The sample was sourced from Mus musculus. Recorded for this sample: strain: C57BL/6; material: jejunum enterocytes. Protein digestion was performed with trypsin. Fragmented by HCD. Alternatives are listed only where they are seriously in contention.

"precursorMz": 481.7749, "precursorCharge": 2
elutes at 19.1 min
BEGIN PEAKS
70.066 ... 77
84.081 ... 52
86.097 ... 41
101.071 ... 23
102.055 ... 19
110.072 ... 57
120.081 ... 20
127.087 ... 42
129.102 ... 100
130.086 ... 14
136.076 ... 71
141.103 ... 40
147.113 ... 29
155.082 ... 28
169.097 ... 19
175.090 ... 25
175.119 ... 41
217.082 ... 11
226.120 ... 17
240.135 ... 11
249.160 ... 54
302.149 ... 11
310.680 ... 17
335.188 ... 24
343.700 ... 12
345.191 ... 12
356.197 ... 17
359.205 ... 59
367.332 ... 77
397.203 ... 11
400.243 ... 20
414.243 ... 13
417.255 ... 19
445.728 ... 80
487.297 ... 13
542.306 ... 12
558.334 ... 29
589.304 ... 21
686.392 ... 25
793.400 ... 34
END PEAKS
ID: YIQAKPSR - very strong
Formula: C43H71N13O12 | Theoretical neutral mass: 961.5345 Da | Precursor mass error: +0.8 ppm | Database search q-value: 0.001 | Protein: DNA topoisomerase 3-beta-1 (Top3b, Q9Z321) | Taxon: Mus musculus
Explained peaks: immonium P 70.066, immonium K-NH3 84.081, immonium L/I 86.097, immonium Q 101.071, immonium Y 136.076, y1 175.119, a2 249.160, y6-NH3²⁺ 335.188, y6²⁺ 343.700, y3 359.205, y7²⁺ 400.243, y4 487.297, y5 558.334, y6 686.392